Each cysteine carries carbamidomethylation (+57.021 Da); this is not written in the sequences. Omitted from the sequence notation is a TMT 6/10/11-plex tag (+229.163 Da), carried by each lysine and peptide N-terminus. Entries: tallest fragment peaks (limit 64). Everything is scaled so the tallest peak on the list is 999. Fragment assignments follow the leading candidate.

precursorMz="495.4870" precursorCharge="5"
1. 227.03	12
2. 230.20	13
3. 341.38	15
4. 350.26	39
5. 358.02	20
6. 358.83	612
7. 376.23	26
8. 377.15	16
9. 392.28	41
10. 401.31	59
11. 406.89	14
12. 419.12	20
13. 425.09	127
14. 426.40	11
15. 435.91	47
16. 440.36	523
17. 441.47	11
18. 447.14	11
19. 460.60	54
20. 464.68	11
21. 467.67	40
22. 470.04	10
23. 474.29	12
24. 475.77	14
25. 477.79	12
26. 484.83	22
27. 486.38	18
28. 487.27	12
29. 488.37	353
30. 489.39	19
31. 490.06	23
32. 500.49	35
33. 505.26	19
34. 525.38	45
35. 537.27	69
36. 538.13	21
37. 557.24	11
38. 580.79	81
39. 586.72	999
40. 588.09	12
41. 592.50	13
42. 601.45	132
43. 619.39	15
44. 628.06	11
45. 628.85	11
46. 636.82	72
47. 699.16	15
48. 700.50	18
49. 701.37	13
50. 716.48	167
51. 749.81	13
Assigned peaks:
376.23 y1 +K
716.48 y4 +PNE
358.83 y4++
425.09 y7+++ +AQK
500.49 y9+++ +PE
488.37 b5++
586.72 b10+++
580.79 b10-H2O+++
601.45 b7++ or y6++
Candidate: ESGDKPEAQKPNEK [very high]
Formula: C96[13C]16H185N23[15N]4O34 | Theoretical neutral mass: 2472.3995 Da | Mass error: -0.4 ppm | Bond coverage: 4 of 13 | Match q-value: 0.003 | Source protein: Hypoxia up-regulated protein 1 (Hyou1, Q9JKR6)

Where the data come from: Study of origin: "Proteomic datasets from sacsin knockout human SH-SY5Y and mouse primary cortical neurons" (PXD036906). The sample material stems from Mus musculus. Protein cleavage by trypsin. Precursors were fragmented using CID. Expect fragment mass errors of up to 0.5 m/z.